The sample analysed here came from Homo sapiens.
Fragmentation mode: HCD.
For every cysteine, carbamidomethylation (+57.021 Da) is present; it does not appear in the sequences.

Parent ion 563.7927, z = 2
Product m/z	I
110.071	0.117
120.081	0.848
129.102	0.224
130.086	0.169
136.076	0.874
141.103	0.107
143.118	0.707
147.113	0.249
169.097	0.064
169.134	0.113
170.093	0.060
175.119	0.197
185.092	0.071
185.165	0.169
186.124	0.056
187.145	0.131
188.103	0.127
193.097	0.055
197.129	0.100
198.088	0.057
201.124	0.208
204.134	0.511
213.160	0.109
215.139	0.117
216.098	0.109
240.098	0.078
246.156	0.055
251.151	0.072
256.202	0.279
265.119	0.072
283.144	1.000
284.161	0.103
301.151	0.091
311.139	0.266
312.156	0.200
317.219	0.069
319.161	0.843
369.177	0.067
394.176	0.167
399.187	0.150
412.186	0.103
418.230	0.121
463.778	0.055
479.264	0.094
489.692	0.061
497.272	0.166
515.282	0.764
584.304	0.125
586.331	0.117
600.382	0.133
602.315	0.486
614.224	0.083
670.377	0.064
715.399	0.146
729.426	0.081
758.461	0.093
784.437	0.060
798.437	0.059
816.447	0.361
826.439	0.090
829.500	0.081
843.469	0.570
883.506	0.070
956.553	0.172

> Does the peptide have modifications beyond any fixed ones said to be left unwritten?
No modifications to list.

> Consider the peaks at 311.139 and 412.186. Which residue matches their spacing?
That is a gap of 101.047, so it matches threonine (T) (residue mass 101.048).

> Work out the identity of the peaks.
147.11 (y1 +K) | 204.13 (y2 +G) | 319.16 (y3 +D) | 418.23 (y4 +V) | 515.28 (y5 +P) | 602.32 (y6 +S) | 715.40 (y7 +L) | 816.45 (y8 +T) | 311.14 (b2 +FY) | 412.19 (b3 +T) | 129.10 (y1-H2O) | 130.09 (y1-NH3) | 186.12 (y2-H2O) | 301.15 (y3-H2O) | 497.27 (y5-H2O) | 584.30 (y6-H2O) | 798.44 (y8-H2O) | 394.18 (b3-H2O) | 283.14 (a2) | 169.13 (int. PV-CO) | 185.09 (int. SP) | 187.15 (int. TL-CO) | 197.13 (int. PV) | 201.12 (int. LS) | 215.14 (int. TL) | 265.12 (int. YT) | 284.16 (int. SPV) | 312.16 (int. PVD) | 369.18 (int. PVDG) | 399.19 (int. SPVD) | 120.08 (imm. F) | 136.08 (imm. Y)

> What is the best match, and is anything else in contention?
FYTLSPVDGK (high, 99%)

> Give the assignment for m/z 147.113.
That's y1 at m/z 147.113, in other words the last residue (K), charge 1+.